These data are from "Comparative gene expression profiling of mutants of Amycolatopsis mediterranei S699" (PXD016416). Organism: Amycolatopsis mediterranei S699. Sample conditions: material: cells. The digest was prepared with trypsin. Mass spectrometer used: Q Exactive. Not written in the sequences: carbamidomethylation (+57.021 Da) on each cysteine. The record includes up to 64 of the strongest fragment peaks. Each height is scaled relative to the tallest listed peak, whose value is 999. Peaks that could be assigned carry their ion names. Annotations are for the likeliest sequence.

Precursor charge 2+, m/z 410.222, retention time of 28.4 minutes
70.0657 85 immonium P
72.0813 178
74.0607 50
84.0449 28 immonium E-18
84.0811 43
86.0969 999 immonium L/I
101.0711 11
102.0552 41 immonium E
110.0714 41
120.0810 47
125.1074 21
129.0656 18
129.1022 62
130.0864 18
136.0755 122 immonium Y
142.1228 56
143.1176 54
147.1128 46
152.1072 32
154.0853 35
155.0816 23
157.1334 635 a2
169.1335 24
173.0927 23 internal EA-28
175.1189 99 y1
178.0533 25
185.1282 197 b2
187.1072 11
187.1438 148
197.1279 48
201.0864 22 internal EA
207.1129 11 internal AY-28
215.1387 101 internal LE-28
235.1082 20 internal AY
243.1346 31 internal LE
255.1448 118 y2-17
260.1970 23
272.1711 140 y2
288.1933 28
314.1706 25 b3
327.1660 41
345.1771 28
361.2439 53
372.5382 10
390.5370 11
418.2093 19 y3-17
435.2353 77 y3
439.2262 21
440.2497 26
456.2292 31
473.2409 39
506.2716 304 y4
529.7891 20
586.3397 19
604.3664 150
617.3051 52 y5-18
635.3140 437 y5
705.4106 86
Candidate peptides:
1. ALEAYPR, probability 0.99
Mods: none
Elemental formula: C37H58N10O11
Monoisotopic mass: 818.4287 Da
Backbone bonds with an ion: 5 of 6
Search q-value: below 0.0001
Precursor neutral mass: 818.429 Da